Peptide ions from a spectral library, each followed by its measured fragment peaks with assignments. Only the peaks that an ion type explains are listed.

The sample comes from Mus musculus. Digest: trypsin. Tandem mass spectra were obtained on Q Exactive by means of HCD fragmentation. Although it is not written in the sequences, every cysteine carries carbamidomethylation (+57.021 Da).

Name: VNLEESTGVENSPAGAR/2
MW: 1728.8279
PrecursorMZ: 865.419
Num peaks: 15
175.119 36 y1
214.118 100 b2
243.133 25 LE internal
246.156 25 y2
327.203 27 b3
471.266 34 y5
558.302 29 y6
672.341 41 y7
801.388 52 y8
957.473 82 y10
1058.522 41 y11
1059.531 43 y11 iso1
1145.552 85 y12
1274.594 61 y13
1403.641 34 y14
Conf.: 99%